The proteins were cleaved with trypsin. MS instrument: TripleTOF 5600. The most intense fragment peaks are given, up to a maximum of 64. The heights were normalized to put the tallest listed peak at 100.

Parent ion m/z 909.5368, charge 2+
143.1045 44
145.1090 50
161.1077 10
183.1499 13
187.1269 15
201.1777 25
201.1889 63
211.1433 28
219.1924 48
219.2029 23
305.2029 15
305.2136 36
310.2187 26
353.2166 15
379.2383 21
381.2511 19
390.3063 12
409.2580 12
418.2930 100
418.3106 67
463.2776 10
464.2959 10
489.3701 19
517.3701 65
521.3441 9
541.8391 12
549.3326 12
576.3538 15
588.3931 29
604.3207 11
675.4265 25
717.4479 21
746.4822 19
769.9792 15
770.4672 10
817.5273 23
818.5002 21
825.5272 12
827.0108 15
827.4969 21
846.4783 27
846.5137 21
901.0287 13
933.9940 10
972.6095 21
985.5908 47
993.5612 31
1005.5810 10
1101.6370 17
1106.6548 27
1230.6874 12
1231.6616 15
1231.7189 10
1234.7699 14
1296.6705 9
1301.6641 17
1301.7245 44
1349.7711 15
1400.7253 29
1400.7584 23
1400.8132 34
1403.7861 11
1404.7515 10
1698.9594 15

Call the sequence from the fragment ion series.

The precursor m/z of 909.5368 at charge 2+ translates to a neutral mass of 1817.059 Da.

Start at 19.018 (water plus a proton) and follow the y series from the C-terminus:
y? 825.5272: +806.5094 = residues not identified by this step
y? 972.6095: +147.0823 = F
y? 1101.6370: +129.0275 = E
y? 1230.6874: +129.0504 = E
y? 1301.7245: +71.0371 = A
Remaining mass between the last y ion and MH+: 516.34 = a gap consistent with L/I + V, after taking off the terminal +304.21

b ladder, read from the N-terminal end, beginning with a proton (1.007):
b1 418.2930: +417.2857 = L/I with the terminal +304.21
b2 517.3701: +99.0771 = V
b3 588.3931: +71.0230 = A
b4 717.4479: +129.0548 = E
b5 846.4783: +129.0304 = E
b6 993.5612: +147.0829 = F
b7 1106.6548: +113.0936 = L/I
Interval from the last b ion to the full peptide (MH+ less H2O): 693.40 = residues not identified by this step

Putting the steps together: [+304.2054]-LVAEEFL[693.40 Da]. This is not a full sequence. Leu and Ile weigh the same, so both are written L.

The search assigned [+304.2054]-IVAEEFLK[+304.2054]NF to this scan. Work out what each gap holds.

693.40: K[+304.2054]NF, 693.412 by calculation
Whole peptide: calculated 1817.055 Da, measured 1817.059.

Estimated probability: 99%
What each peak is:
| m/z | ion |
|---|---|
| 305.2136 | whole tag |
| 390.3063 | a_1 |
| 418.2930 | b_1 |
| 489.3701 | a_2 |
| 517.3701 | b_2 |
| 588.3931 | b_3 |
| 717.4479 | b_4 |
| 769.9792 | b_8^2+ |
| 818.5002 | b_9-NH3^2+ |
| 825.5272 | y_4 |
| 827.0108 | b_9^2+ |
| 846.4783 | b_5 |
| 901.0287 | p-NH3^2+ |
| 972.6095 | y_5 |
| 993.5612 | b_6 |
| 1101.6370 | y_6 |
| 1106.6548 | b_7 |
| 1230.6874 | y_7 |
| 1301.7245 | y_8 |
| 1400.7584 | y_9 |